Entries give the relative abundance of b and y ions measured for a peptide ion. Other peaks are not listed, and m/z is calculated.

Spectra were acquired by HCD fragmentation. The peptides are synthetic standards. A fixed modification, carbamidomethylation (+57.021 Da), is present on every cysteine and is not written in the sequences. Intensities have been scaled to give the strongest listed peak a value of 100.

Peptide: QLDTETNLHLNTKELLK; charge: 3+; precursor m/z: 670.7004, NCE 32
mz: 147.113, int: 29 y1
mz: 242.150, int: 18 b2
mz: 260.197, int: 18 y2
mz: 373.281, int: 15 y3
mz: 479.800, int: 4 y8(2+)
mz: 502.324, int: 5 y4
mz: 548.330, int: 30 y9(2+)
mz: 604.872, int: 12 y10(2+)
mz: 661.893, int: 15 y11(2+)
mz: 712.417, int: 82 y12(2+)
mz: 731.466, int: 4 y6
mz: 776.938, int: 60 y13(2+)
mz: 827.462, int: 49 y14(2+)
mz: 845.509, int: 24 y7
mz: 875.952, int: 19 b15(2+)
mz: 884.976, int: 100 y15(2+)
mz: 941.518, int: 14 y16(2+)
mz: 958.593, int: 32 y8
mz: 1095.652, int: 23 y9

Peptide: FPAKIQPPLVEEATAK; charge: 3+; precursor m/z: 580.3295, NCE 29
mz: 147.113, int: 8 y1
mz: 218.150, int: 5 y2
mz: 245.128, int: 11 b2
mz: 316.166, int: 3 b3
mz: 319.198, int: 7 y3
mz: 343.205, int: 3 b6(2+)
mz: 374.198, int: 4 y7(2+)
mz: 390.235, int: 9 y4
mz: 391.732, int: 28 b7(2+)
mz: 440.258, int: 23 b8(2+)
mz: 444.261, int: 5 b4
mz: 479.266, int: 12 y9(2+)
mz: 496.800, int: 13 b9(2+)
mz: 519.277, int: 16 y5
mz: 527.793, int: 100 y10(2+)
mz: 546.334, int: 4 b10(2+)
mz: 610.856, int: 1 b11(2+)
mz: 648.320, int: 39 y6
mz: 675.377, int: 2 b12(2+)
mz: 685.403, int: 31 b6
mz: 712.411, int: 4 y13(2+)
mz: 747.388, int: 54 y7
mz: 747.930, int: 14 y14(2+)
mz: 782.456, int: 4 b7
mz: 796.456, int: 23 y15(2+)
mz: 860.472, int: 20 y8
mz: 957.525, int: 33 y9
mz: 992.593, int: 6 b9
mz: 1054.578, int: 25 y10
mz: 1182.636, int: 3 y11
mz: 1295.721, int: 2 y12

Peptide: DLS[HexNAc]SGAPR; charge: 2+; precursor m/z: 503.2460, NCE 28
mz: 229.118, int: 100 b2
mz: 272.172, int: 17 y2
mz: 400.230, int: 62 y4
mz: 487.262, int: 52 y5
mz: 777.374, int: 49 y6

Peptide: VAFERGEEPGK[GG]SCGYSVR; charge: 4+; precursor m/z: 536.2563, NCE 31
mz: 171.113, int: 40 b2
mz: 175.119, int: 11 y1
mz: 274.187, int: 5 y2
mz: 361.219, int: 24 y3
mz: 371.171, int: 5 y6(2+)
mz: 408.865, int: 2 y10(3+)
mz: 414.687, int: 4 y7(2+)
mz: 459.719, int: 2 b8(2+)
mz: 508.246, int: 3 b9(2+)
mz: 524.283, int: 11 y4
mz: 535.756, int: 14 y8(2+)
mz: 564.267, int: 8 y9(2+)
mz: 581.304, int: 46 y5
mz: 608.948, int: 5 y15(3+)
mz: 612.793, int: 98 y10(2+)
mz: 657.971, int: 44 y16(3+)
mz: 677.314, int: 2 y11(2+)
mz: 681.650, int: 41 y17(3+)
mz: 741.335, int: 39 y6
mz: 789.389, int: 5 b7
mz: 828.367, int: 100 y7
mz: 848.397, int: 2 y14(2+)
mz: 891.399, int: 2 b15(2+)
mz: 912.918, int: 3 y15(2+)
mz: 918.432, int: 9 b8
mz: 1070.505, int: 2 y8
mz: 1072.506, int: 1 b10
mz: 1127.526, int: 6 y9
mz: 1224.579, int: 3 y10

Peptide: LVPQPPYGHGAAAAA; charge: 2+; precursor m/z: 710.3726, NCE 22
mz: 213.160, int: 3 b2
mz: 438.271, int: 2 b4
mz: 491.741, int: 4 y11(2+)
mz: 604.296, int: 100 y13(2+)
mz: 665.849, int: 1 b14(2+)
mz: 982.474, int: 16 y11
mz: 1207.585, int: 4 y13

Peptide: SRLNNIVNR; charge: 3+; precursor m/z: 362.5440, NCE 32
mz: 175.119, int: 43 y1
mz: 236.137, int: 2 b4(2+)
mz: 244.140, int: 8 b2
mz: 289.162, int: 35 y2
mz: 293.159, int: 2 b5(2+)
mz: 357.224, int: 3 b3
mz: 388.230, int: 100 y3
mz: 471.267, int: 27 b4
mz: 501.314, int: 6 y4
mz: 585.310, int: 77 b5
mz: 698.394, int: 2 b6

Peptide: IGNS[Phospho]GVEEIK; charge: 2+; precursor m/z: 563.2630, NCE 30
mz: 147.113, int: 51 y1
mz: 171.113, int: 31 b2
mz: 260.197, int: 60 y2
mz: 285.156, int: 11 b3
mz: 389.239, int: 16 y3
mz: 478.210, int: 13 y8(2+)
mz: 506.721, int: 16 y9(2+)
mz: 518.282, int: 42 y4
mz: 608.244, int: 5 b6
mz: 617.350, int: 10 y5
mz: 674.372, int: 47 y6
mz: 737.287, int: 6 b7
mz: 841.370, int: 25 y7
mz: 866.329, int: 14 b8
mz: 955.413, int: 8 y8
mz: 1012.435, int: 100 y9

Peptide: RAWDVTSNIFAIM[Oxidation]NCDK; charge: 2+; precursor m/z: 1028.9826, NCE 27
mz: 147.113, int: 31 y1
mz: 414.225, int: 8 b3
mz: 422.170, int: 23 y3
mz: 529.252, int: 100 b4
mz: 536.213, int: 54 y4
mz: 628.320, int: 15 b5
mz: 683.249, int: 46 y5
mz: 729.368, int: 15 b6
mz: 796.333, int: 23 y6
mz: 816.400, int: 15 b7
mz: 867.370, int: 31 y7
mz: 930.443, int: 15 b8
mz: 955.930, int: 15 b16(2+)
mz: 1014.438, int: 31 y8
mz: 1043.527, int: 31 b9
mz: 1127.522, int: 15 y9
mz: 1190.595, int: 54 b10
mz: 1261.632, int: 62 b11
mz: 1374.716, int: 92 b12
mz: 1521.752, int: 23 b13
mz: 1528.713, int: 15 y13

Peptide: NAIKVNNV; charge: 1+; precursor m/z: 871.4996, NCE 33
mz: 186.087, int: 52 b2
mz: 299.171, int: 100 b3
mz: 427.266, int: 10 b4
mz: 526.335, int: 48 b5
mz: 573.336, int: 32 y5
mz: 640.378, int: 8 b6
mz: 754.421, int: 6 b7

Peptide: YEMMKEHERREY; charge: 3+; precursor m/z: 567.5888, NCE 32
mz: 182.081, int: 5 y1
mz: 293.113, int: 23 b2
mz: 312.167, int: 2 y4(2+)
mz: 424.154, int: 2 b3
mz: 445.217, int: 7 y6(2+)
mz: 509.739, int: 4 y7(2+)
mz: 573.786, int: 15 y8(2+)
mz: 639.306, int: 29 y9(2+)
mz: 704.827, int: 100 y10(2+)
mz: 760.343, int: 5 b11(2+)
mz: 769.348, int: 47 y11(2+)

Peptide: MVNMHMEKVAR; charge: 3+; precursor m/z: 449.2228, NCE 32
mz: 175.119, int: 22 y1
mz: 231.116, int: 13 b2
mz: 246.156, int: 13 y2
mz: 345.159, int: 4 b3
mz: 345.224, int: 14 y3
mz: 367.205, int: 6 y6(2+)
mz: 435.734, int: 100 y7(2+)
mz: 473.319, int: 29 y4
mz: 501.255, int: 38 y8(2+)
mz: 550.756, int: 4 b9(2+)
mz: 558.276, int: 91 y9(2+)
mz: 602.362, int: 50 y5
mz: 607.810, int: 66 y10(2+)
mz: 733.403, int: 97 y6
mz: 870.461, int: 52 y7
mz: 1001.502, int: 10 y8